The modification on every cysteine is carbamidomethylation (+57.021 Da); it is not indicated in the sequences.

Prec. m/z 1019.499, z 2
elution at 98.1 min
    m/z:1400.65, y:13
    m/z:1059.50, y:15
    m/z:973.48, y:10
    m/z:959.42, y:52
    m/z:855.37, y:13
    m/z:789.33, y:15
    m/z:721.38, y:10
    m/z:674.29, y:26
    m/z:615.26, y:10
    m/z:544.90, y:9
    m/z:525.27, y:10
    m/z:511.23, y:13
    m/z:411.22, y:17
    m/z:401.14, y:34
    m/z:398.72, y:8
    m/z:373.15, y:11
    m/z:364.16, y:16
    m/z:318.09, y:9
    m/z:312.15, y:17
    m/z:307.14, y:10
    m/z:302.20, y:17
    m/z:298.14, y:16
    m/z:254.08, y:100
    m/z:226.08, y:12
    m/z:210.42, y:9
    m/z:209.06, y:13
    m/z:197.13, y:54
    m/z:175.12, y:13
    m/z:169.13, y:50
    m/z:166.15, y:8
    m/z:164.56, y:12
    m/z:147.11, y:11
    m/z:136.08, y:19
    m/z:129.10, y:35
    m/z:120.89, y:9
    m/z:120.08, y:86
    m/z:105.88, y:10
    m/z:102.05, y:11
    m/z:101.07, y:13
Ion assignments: 147.11 [y1 +K] | 307.14 [y2 +C] | 364.16 [y3 +G] | 511.23 [y4 +F] | 674.29 [y5 +Y] | 789.33 [y6 +D] | 959.42 [y8 +GL] | 1400.65 [y13] | 197.13 [b2 +VP] | 411.22 [b4 +VD] | 525.27 [b5 +N] | 129.10 [y1-H2O] | 169.13 [a2] | 312.15 [int(PVD)] | 120.08 [F immonium] | 136.08 [Y immonium]
Putative IDs:
1. VPVDNLDGGIVGLDYFGCK (99%)
Elemental formula: C91H140N22O29S
Calculated mass: 2036.9877 Da
Cleavages seen: 11 of 18
Protein match: ribose-phosphate diphosphokinase (PTTT1_LOCUS5189, A0A8J9X026)
Taxon: Phaeodactylum tricornutum
Precursor neutral mass: 2036.983 Da
Order not fixed by the main ion series: V1-P2, V3-D4, D7-V11, G12-L13

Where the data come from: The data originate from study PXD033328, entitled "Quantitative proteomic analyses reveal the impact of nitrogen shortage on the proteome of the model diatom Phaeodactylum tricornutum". Sample origin: Phaeodactylum tricornutum. The sample: strain: Pt1 CCMP2561; material: cells; time: 7 days. Enzyme used for proteolysis: trypsin. Fragment spectra were generated by HCD and measured on Q Exactive HF.